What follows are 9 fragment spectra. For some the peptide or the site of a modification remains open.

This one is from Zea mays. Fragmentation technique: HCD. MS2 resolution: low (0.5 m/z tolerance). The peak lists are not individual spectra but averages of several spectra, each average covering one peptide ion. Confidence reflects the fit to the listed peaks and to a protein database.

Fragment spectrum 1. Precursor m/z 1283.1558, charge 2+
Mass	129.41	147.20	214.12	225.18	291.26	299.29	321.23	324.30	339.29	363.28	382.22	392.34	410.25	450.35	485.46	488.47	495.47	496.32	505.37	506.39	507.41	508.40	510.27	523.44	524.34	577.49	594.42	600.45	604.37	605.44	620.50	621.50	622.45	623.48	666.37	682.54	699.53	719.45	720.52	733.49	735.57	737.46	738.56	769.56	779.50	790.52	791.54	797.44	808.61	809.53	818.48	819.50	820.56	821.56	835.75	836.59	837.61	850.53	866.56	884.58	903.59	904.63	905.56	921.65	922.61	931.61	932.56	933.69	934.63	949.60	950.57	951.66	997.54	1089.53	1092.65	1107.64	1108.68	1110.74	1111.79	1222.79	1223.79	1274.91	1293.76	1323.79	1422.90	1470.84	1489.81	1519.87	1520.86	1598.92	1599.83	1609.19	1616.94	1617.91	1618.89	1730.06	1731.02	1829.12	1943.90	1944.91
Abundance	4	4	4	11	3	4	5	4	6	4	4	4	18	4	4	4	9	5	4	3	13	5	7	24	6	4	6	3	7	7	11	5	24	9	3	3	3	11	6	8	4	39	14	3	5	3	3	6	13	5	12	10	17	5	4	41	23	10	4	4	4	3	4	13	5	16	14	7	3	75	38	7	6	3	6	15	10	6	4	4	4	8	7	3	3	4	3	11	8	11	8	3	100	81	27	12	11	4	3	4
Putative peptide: HSNALVDVLPPEADSSISLLGSSEK, secure, 99%
PTMs: none
Fragment annotation: 147.20 y1 | 225.18 b2 | 321.23 b3-H2O | 339.29 b3 | 363.28 y3 | 382.22 a4 | 392.34 b4-H2O | 410.25 b4 | 450.35 y4 | 495.47 a5 | 505.37 b5-H2O | 507.41 y5 | 508.40 y5 isotope | 523.44 b5 | 524.34 b5 isotope | 594.42 a6 | 604.37 b6-H2O | 620.50 y6 | 621.50 y6 isotope | 622.45 b6 | 623.48 b6 isotope | 719.45 b7-H2O | 733.49 y7 | 737.46 b7 | 738.56 b7 isotope | 808.61 a8 | 818.48 b8-H2O | 820.56 y8 | 821.56 y8 isotope | 836.59 b8 | 837.61 b8 isotope | 921.65 a9 | 931.61 b9-H2O | 949.60 b9 | 950.57 b9 isotope | 1107.64 y11 | 1108.68 y11 isotope | 1222.79 y12 | 1293.76 y13 | 1422.90 y14 | 1519.87 y15 | 1520.86 y15 isotope | 1598.92 y16-H2O | 1599.83 y16-H2O isotope | 1616.94 y16 | 1617.91 y16 isotope | 1730.06 y17 | 1731.02 y17 isotope | 1829.12 y18

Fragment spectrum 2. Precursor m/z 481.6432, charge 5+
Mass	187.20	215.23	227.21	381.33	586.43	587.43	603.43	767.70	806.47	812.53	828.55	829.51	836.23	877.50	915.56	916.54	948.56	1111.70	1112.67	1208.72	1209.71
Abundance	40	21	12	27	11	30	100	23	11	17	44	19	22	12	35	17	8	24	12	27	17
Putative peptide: FTAATLEHGMHPPVSPKPEW(+15.99)R, probable, 85%
PTMs: oxidation on W20
Fragment annotation: 586.43 y4-NH3 | 587.43 b6-H2O | 603.43 y4 | 767.70 y13(2+) | 828.55 y6 | 829.51 y6 isotope | 836.23 y14(2+) | 915.56 y7 | 916.54 y7 isotope | 1111.70 y9 | 1112.67 y9 isotope | 1208.72 y10 | 1209.71 y10 isotope

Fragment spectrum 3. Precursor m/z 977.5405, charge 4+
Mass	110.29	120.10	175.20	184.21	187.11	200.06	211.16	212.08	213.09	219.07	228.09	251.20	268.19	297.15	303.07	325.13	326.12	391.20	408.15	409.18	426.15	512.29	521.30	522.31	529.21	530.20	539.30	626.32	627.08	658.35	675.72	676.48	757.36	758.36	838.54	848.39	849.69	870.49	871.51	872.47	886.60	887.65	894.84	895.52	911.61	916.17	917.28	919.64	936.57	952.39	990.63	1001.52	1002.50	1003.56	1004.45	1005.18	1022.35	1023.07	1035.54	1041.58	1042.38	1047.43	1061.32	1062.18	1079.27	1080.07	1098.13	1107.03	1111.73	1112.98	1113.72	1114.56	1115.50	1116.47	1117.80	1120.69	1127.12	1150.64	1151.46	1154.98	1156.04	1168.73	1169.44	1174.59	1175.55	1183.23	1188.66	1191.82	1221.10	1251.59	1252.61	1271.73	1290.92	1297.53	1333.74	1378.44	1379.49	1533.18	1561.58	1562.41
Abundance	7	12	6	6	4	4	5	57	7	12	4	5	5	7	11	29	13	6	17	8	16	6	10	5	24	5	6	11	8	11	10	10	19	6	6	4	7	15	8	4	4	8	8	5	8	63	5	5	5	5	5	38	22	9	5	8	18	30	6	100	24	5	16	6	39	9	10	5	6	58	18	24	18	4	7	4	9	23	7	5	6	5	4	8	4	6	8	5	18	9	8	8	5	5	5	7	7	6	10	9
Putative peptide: FVPN(+0.98)ITIGPLVVDALRPVTDLPLDVHLMIVEPEQR, secure, 99%
PTMs: deamidation on N4
Fragment annotation: 120.10 F immonium | 175.20 y1 | 219.07 a2 | 303.07 y2 | 512.29 y4-NH3 | 529.21 y4 | 530.20 y4 isotope | 626.32 y10(2+) or b12(2+) | 658.35 y5 | 757.36 y6 | 758.36 y6 isotope | 838.54 y14(2+) | 870.49 y7 | 871.51 y7 isotope | 1001.52 y8 | 1022.35 y27(3+) | 1041.58 y28(3+) | 1079.27 y29(3+) | 1112.98 y30(3+) | 1114.56 y9 | 1115.50 y9 isotope | 1127.12 b31(3+) | 1150.64 y31(3+) | 1221.10 y33(3+) | 1251.59 y10 | 1252.61 y10 isotope | 1333.74 y11-NH3 | 1378.44 y24(2+) | 1561.58 y28(2+)

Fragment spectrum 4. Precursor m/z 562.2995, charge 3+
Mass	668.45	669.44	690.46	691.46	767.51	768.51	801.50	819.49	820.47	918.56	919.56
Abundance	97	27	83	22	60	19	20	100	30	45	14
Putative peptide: HVVFGQVVEGMDIVR, probable, 90%
PTMs: none
Fragment annotation: 668.45 b6 | 669.44 b6 isotope | 690.46 y6 | 691.46 y6 isotope | 767.51 b7 | 768.51 b7 isotope | 801.50 y7-H2O | 819.49 y7 | 820.47 y7 isotope | 918.56 y8 | 919.56 y8 isotope

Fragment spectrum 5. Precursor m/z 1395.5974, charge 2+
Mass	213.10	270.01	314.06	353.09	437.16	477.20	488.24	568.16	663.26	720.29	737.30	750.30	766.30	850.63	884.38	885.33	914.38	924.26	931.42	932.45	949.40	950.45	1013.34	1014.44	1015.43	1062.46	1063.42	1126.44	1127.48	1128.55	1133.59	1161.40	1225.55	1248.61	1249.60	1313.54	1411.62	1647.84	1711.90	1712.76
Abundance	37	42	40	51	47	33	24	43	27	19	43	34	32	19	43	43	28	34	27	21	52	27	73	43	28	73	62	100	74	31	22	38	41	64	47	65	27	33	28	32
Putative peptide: FSYGPDTYFGN(+0.98)EVSVLEM(+15.99)DGQFDR, favoured, 80%; else FSYGPDTYFGNEVSVLEM(+15.99)DGQ(+0.98)FDR, outside chance, 5%
Same sequence; the site is what is uncertain.
Fragment annotation under the best match: 437.16 y3 | 720.29 y6-NH3 | 737.30 y6 | 750.30 b7-H2O | 884.38 y7 | 914.38 b8-NH3 | 931.42 b8 | 1013.34 y8 | 1014.44 y8 isotope | 1062.46 y18(2+) | 1126.44 y9 | 1127.48 y9 isotope | 1225.55 y10 | 1411.62 y12 | 1712.76 y15

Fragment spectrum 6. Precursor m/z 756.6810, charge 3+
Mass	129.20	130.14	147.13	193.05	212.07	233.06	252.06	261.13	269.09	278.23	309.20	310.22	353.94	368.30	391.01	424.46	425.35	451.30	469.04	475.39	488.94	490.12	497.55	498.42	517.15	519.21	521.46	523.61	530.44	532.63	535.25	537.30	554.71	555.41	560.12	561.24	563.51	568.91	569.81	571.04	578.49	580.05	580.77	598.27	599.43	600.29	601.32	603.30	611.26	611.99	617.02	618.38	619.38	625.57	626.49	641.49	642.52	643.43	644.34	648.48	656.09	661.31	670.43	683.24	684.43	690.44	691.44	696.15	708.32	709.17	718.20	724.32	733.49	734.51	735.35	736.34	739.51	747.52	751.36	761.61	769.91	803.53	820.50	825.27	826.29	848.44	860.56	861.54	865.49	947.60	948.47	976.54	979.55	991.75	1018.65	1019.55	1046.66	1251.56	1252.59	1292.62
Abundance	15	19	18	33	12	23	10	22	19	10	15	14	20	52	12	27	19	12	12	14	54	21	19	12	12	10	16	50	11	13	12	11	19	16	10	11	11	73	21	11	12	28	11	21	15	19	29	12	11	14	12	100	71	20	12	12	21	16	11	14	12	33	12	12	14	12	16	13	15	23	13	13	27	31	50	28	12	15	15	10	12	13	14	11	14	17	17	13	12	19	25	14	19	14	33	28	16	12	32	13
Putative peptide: HMQSNHIQC(+57.02)IASGGQ(+0.98)PPNYK, favoured, 65%; else HMQSNHIQ(+0.98)C(+57.02)IASGGQPPNYK, outside chance, 30%
Same sequence; the site is what is uncertain.
Fragment annotation under the best match: 130.14 y1-NH3 | 147.13 y1 | 269.09 b2 | 310.22 y2 | 368.30 b6(2+) | 488.94 b8(2+) or b13(3+) | 521.46 y4 | 568.91 b9(2+) | 598.27 b5 | 601.32 y5-NH3 | 618.38 y5 | 625.57 b10(2+) | 735.35 b6 | 736.34 b6 isotope | 747.52 y6 | 761.61 b14(2+) | 848.44 b7 | 948.47 y9 | 976.54 b8 | 1292.62 y12

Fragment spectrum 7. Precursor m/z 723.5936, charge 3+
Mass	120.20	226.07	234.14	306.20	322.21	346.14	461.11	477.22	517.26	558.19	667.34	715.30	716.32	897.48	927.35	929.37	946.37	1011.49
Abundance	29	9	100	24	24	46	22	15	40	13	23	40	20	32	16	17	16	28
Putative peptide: KASDDT(+79.97)DDDDDDDDFVASK, outside chance, 35%; else KAS(+79.97)DDTDDDDDDDDFVASK, outside chance, 15%; else KASDDTDDDDDDDDFVAS(+79.97)K, outside chance, 10%
Same sequence; the site is what is uncertain.
Fragment annotation under the best match: 120.20 F immonium | 234.14 y2 | 517.26 b5 | 715.30 b7-H3PO4 | 716.32 b7-H3PO4 isotope | 1011.49 y9

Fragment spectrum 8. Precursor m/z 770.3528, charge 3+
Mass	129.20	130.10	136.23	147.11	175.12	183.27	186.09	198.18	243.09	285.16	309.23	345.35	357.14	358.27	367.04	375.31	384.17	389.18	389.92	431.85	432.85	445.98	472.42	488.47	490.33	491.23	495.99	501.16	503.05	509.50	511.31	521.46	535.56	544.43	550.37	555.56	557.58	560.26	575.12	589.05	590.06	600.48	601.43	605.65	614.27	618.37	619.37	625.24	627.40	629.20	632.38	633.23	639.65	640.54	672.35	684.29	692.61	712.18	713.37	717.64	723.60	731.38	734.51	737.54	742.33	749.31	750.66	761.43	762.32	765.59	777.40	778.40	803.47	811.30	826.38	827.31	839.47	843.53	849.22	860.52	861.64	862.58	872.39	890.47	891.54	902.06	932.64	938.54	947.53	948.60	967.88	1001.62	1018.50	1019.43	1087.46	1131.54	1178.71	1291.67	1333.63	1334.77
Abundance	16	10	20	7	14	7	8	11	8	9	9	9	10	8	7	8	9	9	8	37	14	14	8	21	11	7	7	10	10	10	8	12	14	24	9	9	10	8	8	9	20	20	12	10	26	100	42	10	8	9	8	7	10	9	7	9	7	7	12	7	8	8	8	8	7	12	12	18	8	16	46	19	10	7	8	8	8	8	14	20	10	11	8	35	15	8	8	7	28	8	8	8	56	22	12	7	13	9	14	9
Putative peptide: HM(+15.99)QSNYIQC(+57.02)IASGGQPPNYK, secure, 99%
PTMs: oxidation on M2 and carbamidomethylation on C9
Fragment annotation: 129.20 y1-H2O | 136.23 Y immonium | 147.11 y1 | 285.16 b2 | 389.18 b6(2+) | 445.98 b7(2+) | 521.46 y4 | 590.06 b9(2+) | 614.27 b5 | 618.37 y5 | 619.37 y5 isotope | 777.40 b6 | 778.40 b6 isotope | 803.47 y7 | 843.53 y8-NH3 | 860.52 y8 | 861.64 y8 isotope | 872.39 b7-H2O | 890.47 b7 | 891.54 b7 isotope | 947.53 y9 | 948.60 y9 isotope | 1018.50 b8 or y10 | 1131.54 y11 | 1291.67 y12 or b10

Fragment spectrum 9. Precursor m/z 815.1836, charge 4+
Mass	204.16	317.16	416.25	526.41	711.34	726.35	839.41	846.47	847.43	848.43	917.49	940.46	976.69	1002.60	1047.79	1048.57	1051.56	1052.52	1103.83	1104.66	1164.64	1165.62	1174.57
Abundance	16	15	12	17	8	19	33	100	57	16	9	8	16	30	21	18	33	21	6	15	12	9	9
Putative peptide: KPAEDGQLVILAAGDKPLYDGM(+15.99)IPAFDVLGK, probable, 90%
PTMs: oxidation on M22
Fragment annotation: 204.16 y2 | 317.16 y3 | 416.25 y4 | 526.41 b10(2+) | 726.35 b7 | 839.41 b8 | 846.47 y8 | 847.43 y8 isotope | 976.69 y18(2+) | 1047.79 y20(2+) | 1051.56 b10 | 1052.52 b10 isotope | 1103.83 y21(2+) | 1164.64 b11 | 1165.62 b11 isotope